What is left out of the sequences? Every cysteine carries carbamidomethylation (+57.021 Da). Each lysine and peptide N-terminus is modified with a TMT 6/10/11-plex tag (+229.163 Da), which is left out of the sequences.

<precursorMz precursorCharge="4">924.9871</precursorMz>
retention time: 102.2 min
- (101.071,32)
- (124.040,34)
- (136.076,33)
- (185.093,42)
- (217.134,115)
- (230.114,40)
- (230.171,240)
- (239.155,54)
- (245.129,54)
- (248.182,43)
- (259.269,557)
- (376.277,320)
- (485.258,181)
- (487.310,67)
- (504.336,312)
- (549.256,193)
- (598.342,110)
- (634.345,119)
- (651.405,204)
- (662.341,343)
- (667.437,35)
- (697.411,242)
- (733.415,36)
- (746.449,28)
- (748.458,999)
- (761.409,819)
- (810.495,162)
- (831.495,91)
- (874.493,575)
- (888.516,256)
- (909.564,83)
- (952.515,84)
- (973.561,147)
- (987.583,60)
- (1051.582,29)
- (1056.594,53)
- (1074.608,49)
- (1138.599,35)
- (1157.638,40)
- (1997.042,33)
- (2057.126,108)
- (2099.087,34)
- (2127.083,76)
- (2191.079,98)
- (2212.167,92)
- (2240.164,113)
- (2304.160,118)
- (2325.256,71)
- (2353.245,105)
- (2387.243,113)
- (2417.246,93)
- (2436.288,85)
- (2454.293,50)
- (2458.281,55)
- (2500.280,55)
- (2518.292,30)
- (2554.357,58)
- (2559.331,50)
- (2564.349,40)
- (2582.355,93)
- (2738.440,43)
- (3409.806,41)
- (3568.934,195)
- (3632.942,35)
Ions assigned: 376.277 y1 +K, 504.336 y2 +Q, 651.405 y3 +F, 748.458 y4 +P, 952.515 y6 +GM(+15.99), 1051.582 y7 +V, 549.256 b3 +GM(+15.99)D, 662.341 b4 +I, 761.409 b5 +V, 874.493 b6 +I, 973.561 b7 +V, 1074.608 b8 +T, 2191.079 b18, 2304.160 b19 +L, 2417.246 b20 +L, 2518.292 b21 +T, 487.310 y2-NH3, 831.495 y5-CH4SO, 888.516 y6-CH4SO, 987.583 y7-CH4SO, 2057.126 y16-CH4SO, 2387.243 y19-CH4SO, 2458.281 y20-CH4SO, 2559.331 y21-CH4SO, 485.258 b3-CH4SO, 598.342 b4-CH4SO, 697.411 b5-CH4SO, 810.495 b6-CH4SO, 909.564 b7-CH4SO, 1056.594 b8-H2O, 1157.638 b9-H2O, 2127.083 b18-CH4SO, 2240.164 b19-CH4SO, 2353.245 b20-CH4SO, 2454.293 b21-CH4SO, 2500.280 b21-H2O, 2582.355 b22-CH4SO, 2738.440 b24-CH4SO, 634.345 a4, 733.415 a5, 217.134 internal PF-CO, 230.114 internal TQ, 245.129 internal PF, 101.071 imm Q, 230.171 tag ion
Best hit: GM(+15.99)DIVIVTTANTDEEARELLTQVGM(+15.99)PFQK, high
Molecular formula: C154[13C]8H268N38[15N]2O53S2
Calculated mass: 3695.9156 Da
Mass error: +1.0 ppm
Matched intensity: 82%
Species: Bacillus subtilis

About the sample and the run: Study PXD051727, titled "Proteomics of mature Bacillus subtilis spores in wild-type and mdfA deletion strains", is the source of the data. Species of origin: Bacillus subtilis PY79. Experimental condition: strain: PY79; material: mature spores; extract: high pH reversed-phase peptide fraction; fraction: 4. Protein cleavage by trypsin. Measured on Orbitrap Fusion.